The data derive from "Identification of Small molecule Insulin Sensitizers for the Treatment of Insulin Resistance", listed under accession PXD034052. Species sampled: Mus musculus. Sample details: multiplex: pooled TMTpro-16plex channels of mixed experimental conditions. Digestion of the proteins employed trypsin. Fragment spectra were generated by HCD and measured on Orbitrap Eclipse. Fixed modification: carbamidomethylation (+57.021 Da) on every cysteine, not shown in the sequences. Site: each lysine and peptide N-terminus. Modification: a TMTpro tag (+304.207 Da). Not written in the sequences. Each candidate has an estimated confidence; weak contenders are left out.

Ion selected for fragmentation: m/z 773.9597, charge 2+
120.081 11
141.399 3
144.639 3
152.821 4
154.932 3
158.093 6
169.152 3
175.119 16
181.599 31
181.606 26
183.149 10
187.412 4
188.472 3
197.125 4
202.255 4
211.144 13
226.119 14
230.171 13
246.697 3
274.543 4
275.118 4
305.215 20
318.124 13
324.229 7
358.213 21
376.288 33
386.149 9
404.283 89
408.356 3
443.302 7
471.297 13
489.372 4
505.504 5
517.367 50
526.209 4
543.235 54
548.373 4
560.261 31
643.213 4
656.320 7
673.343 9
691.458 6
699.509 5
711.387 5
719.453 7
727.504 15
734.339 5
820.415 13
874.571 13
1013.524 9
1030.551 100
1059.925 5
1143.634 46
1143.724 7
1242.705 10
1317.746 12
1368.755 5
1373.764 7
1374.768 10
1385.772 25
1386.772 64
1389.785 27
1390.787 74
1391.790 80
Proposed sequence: VIPLFLPQCR
Certainty: 99%
Backbone bonds with an ion: 6 of 9
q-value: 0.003
Organism: Mus musculus
Observed mass: 1545.905 Da
Interpreted peaks: imm F at 120.081, y1-NH3 at 158.093, y1 at 175.119, internal IP-CO at 183.149, internal IP at 211.144, internal PQ at 226.119, intact tag at 305.215, y2-NH3 at 318.124, internal IPL at 324.229, internal PLF at 358.213, a1 at 376.288, internal PQC at 386.149, b1 at 404.283, internal IPLF at 471.297, a2 at 489.372, b2 at 517.367, y4-NH3 at 543.235, y4 at 560.261, y5-NH3 at 656.320, y5 at 673.343, a4 at 699.509, b4 at 727.504, y6 at 820.415, b5 at 874.571, y8-NH3 at 1013.524, y8 at 1030.551, y9 at 1143.634